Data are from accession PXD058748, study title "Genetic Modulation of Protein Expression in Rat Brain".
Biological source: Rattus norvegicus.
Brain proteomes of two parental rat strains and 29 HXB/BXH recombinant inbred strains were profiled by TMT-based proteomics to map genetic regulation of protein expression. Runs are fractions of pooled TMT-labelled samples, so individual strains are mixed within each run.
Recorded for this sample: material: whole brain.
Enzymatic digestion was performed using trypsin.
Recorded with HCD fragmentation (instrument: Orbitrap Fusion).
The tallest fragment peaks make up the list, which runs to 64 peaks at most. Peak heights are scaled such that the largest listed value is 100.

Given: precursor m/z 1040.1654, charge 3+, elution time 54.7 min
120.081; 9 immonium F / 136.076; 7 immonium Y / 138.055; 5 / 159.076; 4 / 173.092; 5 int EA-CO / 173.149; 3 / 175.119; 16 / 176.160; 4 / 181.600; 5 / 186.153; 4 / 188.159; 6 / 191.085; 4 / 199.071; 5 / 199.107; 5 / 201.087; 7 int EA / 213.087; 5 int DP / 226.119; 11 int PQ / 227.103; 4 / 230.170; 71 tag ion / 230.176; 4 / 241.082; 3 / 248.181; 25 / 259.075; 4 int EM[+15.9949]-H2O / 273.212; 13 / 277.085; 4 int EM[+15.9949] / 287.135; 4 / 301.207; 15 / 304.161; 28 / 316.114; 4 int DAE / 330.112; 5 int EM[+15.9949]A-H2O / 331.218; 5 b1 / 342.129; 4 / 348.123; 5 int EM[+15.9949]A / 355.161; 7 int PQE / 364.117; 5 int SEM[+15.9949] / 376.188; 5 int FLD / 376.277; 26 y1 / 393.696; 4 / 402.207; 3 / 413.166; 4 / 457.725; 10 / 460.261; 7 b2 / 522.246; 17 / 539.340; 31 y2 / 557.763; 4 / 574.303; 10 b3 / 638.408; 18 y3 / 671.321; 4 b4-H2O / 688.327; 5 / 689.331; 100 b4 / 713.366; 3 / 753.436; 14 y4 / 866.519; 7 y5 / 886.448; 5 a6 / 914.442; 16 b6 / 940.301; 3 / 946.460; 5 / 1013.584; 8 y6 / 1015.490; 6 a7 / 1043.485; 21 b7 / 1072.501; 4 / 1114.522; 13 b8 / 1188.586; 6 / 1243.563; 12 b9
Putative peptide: [+229.1629]-TENDPQEAESEM[+15.9949]ALDAEFLDVYK[+229.1629]
Assignment confidence: very high, 99%
Competing matches: -
Modified residues: a TMT 6/10/11-plex tag on the N-terminus, oxidation on M12 and a TMT 6/10/11-plex tag on K23; Chemical formula: C129[13C]8H210N28[15N]2O50S; Theoretical neutral mass: 3117.4742 Da; Mass error: +0.1 ppm; Intensity explained: 67%; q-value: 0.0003; From protein: Rab-like protein 6 (Rabl6, A6JT87); Location: 116-138; Neutral mass: 3117.474 Da